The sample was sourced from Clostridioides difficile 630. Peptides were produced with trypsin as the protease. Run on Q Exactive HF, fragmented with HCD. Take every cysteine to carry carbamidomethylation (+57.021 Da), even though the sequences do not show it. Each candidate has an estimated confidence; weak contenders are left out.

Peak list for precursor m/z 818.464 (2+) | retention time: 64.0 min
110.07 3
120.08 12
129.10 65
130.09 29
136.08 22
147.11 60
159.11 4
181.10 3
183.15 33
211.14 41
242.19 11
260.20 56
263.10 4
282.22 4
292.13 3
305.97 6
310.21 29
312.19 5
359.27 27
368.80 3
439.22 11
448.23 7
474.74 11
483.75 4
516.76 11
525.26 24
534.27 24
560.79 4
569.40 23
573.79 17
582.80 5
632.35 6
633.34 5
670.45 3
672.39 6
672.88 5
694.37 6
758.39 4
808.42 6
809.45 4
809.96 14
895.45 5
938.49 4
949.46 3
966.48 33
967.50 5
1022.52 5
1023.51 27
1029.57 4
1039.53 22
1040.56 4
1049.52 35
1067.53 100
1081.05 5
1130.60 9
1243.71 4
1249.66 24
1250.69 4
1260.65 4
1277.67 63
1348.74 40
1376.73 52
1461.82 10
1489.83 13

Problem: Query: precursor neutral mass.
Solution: Multiplying (m/z − 1.00728) by 2 gives a neutral mass of 1634.913 Da.

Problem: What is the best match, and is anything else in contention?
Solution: RIYFNNSATPLVLK (high)

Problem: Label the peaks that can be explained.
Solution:
mz,ion
147.11,y1 +K
260.20,y2 +L
359.27,y3 +V
569.40,y5 +PL
670.45,y6 +T
694.37,b5
808.42,b6 +N
895.45,b7 +S
448.23,b7 2+
966.48,b8 +A
483.75,b8 2+
1067.53,b9 +T
534.27,b9 2+
582.80,b10 2+ +P
1277.67,b11 +L
1376.73,b12 +V
1489.83,b13 +L
129.10,y1-H2O
130.09,y1-NH3
242.19,y2-H2O
1348.74,y12-H2O
1461.82,y13-H2O
439.22,b7-H2O 2+
949.46,b8-NH3
474.74,b8-H2O 2+
1049.52,b9-H2O
525.26,b9-H2O 2+
573.79,b10-H2O 2+
1260.65,b11-NH3
938.49,a8
1039.53,a9
809.45,precursor-H2O 2+
809.96,precursor-NH3 2+
183.15,internal PL-CO
211.14,internal PL
310.21,internal PLV
312.19,internal TPL
120.08,Imm-F
136.08,Imm-Y

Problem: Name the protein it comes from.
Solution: Aminotransferase (CD630_30320, Q184M0), residues 27 to 40.

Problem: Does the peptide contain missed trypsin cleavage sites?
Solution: The chain stayed uncut after R1, which makes 1.

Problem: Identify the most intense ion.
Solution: Identity of m/z 1067.53: b9 - the first 9 residues (RIYFNNSAT), charge 1+.